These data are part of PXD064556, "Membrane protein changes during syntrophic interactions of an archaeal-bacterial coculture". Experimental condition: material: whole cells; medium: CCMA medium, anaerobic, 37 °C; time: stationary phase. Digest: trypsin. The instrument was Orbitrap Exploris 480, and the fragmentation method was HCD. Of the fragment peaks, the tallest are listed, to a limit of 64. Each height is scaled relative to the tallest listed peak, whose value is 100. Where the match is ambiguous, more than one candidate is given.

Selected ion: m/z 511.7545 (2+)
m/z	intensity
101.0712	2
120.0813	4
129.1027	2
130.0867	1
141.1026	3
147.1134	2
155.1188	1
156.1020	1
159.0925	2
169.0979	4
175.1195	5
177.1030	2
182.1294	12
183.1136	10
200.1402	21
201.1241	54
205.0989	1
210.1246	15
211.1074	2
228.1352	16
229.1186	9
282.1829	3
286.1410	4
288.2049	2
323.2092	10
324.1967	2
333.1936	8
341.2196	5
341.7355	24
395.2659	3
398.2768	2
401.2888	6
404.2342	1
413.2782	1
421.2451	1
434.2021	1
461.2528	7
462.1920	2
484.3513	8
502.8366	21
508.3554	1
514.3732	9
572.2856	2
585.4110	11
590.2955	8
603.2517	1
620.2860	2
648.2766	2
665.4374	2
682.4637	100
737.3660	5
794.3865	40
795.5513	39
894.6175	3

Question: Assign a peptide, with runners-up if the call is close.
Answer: DLGFEGAWK - 0.99

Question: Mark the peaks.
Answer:
F immonium 120.0813
y1-H2O 129.1027
y1-NH3 130.0867
y1 147.1134
W immonium 159.0925
a2 201.1241
b2-H2O 211.1074
b2 229.1186
b3 286.1410
y2 333.1936
y3 404.2342
y4 461.2528
y5-H2O 572.2856
y5 590.2955
y6 737.3660
y7 794.3865
Another precursor seems to contribute: QVLPAIIIR [z=2] - y1 175.1195, b2 228.1352, y2 288.2049, b3 341.2196, y3 401.2888, y4 514.3732, y5 585.4110, y6 682.4637, y7 795.5513, y8 894.6175